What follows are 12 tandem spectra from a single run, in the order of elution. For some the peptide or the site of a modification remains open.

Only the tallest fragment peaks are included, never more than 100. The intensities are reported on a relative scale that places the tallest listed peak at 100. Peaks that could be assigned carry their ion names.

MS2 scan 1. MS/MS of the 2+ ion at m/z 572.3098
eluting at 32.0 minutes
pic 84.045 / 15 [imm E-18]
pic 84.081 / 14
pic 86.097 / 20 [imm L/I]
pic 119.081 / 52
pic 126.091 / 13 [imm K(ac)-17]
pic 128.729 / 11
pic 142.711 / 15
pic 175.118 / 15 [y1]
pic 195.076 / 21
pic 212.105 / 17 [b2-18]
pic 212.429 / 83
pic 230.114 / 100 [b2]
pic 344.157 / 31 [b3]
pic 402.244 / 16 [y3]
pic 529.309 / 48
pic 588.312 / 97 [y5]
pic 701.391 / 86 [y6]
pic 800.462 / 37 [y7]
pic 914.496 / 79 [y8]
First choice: TQNVLGEK(+42.01)GR
How sure: secure, 99%
Mods: acetylation on K8
Organism: Mus musculus

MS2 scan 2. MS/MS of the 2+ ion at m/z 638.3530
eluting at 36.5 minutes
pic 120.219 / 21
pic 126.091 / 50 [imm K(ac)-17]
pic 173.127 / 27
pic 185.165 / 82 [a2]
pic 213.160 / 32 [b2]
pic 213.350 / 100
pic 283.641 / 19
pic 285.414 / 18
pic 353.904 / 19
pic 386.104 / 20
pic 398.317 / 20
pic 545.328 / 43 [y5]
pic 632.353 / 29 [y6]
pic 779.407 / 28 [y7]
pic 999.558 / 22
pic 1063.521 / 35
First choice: VINK(+42.01)M(+15.99)SPTSLK
How sure: probable, 90%
Mods: acetylation on K4 and oxidation on M5
Organism: Mus musculus

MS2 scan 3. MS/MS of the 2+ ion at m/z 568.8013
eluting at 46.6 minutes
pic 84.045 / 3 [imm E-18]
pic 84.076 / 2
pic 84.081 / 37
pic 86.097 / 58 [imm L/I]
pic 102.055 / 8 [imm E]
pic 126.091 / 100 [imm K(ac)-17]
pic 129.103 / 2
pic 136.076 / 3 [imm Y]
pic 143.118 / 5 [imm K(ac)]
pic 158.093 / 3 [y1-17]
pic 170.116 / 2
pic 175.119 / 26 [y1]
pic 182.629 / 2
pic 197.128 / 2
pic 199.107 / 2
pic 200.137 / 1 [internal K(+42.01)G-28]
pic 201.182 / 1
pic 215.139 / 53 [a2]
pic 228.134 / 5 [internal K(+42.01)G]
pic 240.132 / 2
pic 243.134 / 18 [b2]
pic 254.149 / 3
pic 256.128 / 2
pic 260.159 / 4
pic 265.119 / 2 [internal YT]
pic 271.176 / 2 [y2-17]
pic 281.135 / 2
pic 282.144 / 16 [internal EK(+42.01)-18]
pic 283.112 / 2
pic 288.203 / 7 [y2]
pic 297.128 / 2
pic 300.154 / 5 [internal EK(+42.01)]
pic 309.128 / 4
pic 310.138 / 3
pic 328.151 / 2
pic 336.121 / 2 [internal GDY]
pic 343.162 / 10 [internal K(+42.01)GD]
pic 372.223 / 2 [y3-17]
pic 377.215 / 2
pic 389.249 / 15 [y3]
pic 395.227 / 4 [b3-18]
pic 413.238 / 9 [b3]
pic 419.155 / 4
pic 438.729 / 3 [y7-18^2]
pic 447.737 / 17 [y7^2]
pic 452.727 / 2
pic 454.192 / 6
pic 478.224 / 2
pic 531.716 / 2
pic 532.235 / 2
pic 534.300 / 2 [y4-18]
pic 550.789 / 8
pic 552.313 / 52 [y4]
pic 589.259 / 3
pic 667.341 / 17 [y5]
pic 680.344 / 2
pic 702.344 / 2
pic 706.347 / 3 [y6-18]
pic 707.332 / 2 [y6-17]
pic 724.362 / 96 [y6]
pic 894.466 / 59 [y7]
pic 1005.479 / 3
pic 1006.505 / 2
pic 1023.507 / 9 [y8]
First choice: LEK(+42.01)GDYTIR
How sure: secure, 99%
Mods: acetylation on K3
Organism: Mus musculus

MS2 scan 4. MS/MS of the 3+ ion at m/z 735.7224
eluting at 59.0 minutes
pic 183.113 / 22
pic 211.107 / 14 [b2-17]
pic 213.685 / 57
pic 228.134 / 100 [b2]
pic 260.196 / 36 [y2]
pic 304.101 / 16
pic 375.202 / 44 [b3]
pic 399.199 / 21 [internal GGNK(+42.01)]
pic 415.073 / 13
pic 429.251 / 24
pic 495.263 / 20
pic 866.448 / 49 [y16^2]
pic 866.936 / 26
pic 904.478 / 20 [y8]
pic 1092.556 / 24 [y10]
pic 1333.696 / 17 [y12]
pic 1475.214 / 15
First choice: INFVGGNK(+42.01)LQSTGNKTEDLK
How sure: probable, 90%
Mods: acetylation on K8
Organism: Mus musculus

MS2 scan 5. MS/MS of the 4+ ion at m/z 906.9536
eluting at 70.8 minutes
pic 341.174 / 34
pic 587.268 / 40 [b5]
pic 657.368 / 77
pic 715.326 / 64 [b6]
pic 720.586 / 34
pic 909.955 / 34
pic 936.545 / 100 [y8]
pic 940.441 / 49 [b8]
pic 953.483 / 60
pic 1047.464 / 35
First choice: TEK(+42.01)DAQPQLEEADDDLDSKLNYKPPPQK(+42.01)SLK
How sure: outside chance, 30%
Runners-up: (+42.01)-TEKDAQPQLEEADDDLDSKLNYKPPPQK(+42.01)SLK (outside chance, 25%); other (uncertain, 45%)

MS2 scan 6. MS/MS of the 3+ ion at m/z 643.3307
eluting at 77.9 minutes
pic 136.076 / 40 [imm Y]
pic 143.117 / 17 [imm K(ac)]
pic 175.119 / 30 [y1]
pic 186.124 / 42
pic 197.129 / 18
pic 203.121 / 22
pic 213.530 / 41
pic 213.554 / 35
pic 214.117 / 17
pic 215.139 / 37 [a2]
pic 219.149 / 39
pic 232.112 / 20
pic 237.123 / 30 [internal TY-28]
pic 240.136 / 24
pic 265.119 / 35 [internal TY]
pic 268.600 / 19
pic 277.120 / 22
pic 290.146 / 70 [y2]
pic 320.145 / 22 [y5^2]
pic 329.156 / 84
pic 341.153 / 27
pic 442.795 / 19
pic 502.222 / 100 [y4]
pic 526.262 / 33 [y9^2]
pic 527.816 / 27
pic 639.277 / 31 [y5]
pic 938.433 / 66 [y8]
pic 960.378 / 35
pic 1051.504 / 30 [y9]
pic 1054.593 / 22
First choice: ELSK(+42.01)TYIIGELHPDDR
How sure: probable, 90%
Mods: acetylation on K4
Organism: Mus musculus

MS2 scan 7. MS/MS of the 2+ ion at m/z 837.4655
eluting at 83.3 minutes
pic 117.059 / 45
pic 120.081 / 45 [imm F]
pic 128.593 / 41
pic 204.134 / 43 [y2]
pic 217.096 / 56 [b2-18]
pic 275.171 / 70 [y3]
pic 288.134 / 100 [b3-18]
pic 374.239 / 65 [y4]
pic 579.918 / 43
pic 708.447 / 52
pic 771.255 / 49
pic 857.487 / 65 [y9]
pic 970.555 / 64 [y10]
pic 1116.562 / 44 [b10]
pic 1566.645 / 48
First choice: FSAIDK(+42.01)LGQNIAVAGK
How sure: probable, 90%
Mods: acetylation on K6
Organism: Mus musculus

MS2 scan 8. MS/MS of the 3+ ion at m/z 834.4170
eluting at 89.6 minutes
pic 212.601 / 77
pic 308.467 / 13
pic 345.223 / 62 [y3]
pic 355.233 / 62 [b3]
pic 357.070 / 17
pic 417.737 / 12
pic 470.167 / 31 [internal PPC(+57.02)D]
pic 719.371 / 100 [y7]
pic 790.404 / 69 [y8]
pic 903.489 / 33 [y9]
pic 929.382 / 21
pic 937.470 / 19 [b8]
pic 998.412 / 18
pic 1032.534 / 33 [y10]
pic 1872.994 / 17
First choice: ALK(+42.01)PPC(+57.02)DLSMQSVEIAGTTDGIR
How sure: probable, 85%
Runners-up: (+42.01)-ALKPPC(+57.02)DLSMQSVEIAGTTDGIR (outside chance, 5%)
Mods: acetylation on K3 and carbamidomethylation on C6
Organism: Mus musculus

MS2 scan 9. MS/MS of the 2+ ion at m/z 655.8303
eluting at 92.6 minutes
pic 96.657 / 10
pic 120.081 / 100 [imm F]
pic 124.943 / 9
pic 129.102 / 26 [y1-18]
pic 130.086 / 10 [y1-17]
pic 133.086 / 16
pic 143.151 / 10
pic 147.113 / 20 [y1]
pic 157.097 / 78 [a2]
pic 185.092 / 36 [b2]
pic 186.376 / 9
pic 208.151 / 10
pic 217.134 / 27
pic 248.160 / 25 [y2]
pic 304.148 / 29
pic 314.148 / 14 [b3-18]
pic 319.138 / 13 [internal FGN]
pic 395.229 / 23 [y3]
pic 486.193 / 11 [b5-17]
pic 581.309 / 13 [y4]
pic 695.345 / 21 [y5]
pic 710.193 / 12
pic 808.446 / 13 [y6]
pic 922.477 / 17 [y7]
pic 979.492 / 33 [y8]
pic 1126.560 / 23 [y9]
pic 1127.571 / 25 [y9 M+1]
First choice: SPFGNLNWFTK
How sure: secure, 99%
Mods: none
Organism: Mus musculus

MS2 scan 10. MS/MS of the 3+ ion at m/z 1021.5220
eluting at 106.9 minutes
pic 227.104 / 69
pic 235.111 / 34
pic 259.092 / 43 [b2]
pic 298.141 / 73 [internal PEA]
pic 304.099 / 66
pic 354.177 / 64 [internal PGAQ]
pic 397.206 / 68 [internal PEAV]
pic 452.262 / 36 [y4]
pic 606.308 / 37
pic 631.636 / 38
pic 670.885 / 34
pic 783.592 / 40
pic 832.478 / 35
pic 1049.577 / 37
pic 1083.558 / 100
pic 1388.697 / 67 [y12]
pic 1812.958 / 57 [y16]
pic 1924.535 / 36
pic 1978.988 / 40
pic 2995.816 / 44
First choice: EEEPEAVLPGAQPTLISAISK(+42.01)TFC(+57.02)PAHK
How sure: uncertain, 60%
Runners-up: other (uncertain, 40%)

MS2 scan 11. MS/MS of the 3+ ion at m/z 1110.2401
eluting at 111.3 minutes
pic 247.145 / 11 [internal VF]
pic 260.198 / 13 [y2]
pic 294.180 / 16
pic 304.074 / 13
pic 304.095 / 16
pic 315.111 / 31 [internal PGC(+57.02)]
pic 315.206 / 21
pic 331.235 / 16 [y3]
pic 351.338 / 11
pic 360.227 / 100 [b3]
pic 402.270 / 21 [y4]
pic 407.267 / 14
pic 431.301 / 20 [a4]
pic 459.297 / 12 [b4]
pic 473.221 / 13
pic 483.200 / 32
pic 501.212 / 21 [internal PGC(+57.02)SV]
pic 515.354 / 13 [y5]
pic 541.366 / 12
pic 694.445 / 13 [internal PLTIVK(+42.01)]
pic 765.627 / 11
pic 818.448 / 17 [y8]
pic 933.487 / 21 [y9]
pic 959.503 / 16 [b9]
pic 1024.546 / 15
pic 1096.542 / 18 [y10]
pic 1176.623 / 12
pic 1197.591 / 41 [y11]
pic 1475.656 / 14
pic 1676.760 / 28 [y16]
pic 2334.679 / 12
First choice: IVFVPGC(+57.02)SVPLTIVK(+42.01)SDGGYTYDTSDLAAIK
How sure: probable, 90%
Mods: carbamidomethylation on C7 and acetylation on K15
Organism: Mus musculus

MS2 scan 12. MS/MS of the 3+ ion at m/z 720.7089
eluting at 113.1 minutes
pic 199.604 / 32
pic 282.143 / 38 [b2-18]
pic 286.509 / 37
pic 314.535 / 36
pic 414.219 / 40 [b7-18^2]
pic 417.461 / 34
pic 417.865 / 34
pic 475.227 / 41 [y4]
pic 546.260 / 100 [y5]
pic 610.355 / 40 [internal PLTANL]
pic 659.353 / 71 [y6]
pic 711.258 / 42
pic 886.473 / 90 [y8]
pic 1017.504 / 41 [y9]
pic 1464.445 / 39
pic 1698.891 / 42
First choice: EK(+42.01)FSPLTANLMNLLAENGR
How sure: favoured, 75%
Runners-up: (+42.01)-EKFSPLTANLMNLLAENGR (outside chance, 15%)
Organism: Mus musculus

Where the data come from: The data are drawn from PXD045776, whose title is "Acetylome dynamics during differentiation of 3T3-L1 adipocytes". The biological material was derived from Mus musculus. The study follows how protein lysine acetylation changes during differentiation of mouse 3T3-L1 preadipocytes into mature adipocytes. Cells were sampled at the start of differentiation (day 0), an intermediate stage (day 5) and a terminal stage (day 10) in triplicate, and acetylated peptides were enriched and quantified label-free. Sample conditions: strain: 3T3-L1; material: differentiating adipocyte cells; extract: acetyl-lysine peptide immunoaffinity enrichment. Protease for the digest: trypsin. Mass spectrometer used: Q Exactive HF.